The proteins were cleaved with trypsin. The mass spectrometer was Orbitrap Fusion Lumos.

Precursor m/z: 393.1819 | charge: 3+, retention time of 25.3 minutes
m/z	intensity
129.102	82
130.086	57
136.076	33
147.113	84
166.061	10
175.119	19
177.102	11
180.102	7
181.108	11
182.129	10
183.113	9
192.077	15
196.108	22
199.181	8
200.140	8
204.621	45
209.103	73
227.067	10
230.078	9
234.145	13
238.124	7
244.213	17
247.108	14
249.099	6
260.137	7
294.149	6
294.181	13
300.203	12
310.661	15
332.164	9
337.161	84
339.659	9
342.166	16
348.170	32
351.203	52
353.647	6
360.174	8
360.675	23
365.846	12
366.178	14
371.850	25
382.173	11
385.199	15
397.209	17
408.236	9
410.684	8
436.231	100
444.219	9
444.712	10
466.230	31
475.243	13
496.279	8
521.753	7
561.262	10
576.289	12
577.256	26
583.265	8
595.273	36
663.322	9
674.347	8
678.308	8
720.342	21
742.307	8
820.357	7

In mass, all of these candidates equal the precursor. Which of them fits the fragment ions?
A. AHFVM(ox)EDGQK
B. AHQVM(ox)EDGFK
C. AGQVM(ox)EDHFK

B, that is, AHQVM(ox)EDGFK.

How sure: 99%
Peak identities:
129.10,y1-H2O
130.09,y1-NH3
147.11,y1
181.11,a2
209.10,b2
294.18,y2
337.16,b3
351.20,y3
371.85,precursor-CH4SO+++
408.24,a4
436.23,b4
466.23,y4
577.26,y5-H2O
583.27,b5
595.27,y5
678.31,y6-CH4SO
742.31,y6
820.36,b8-CH4SO
Probably co-isolated: NDNLGSTHYR/3 at m/z 392.85, with y1 175.12, b2 230.08, y3 475.24, y4 576.29, y5 663.32, y6 720.34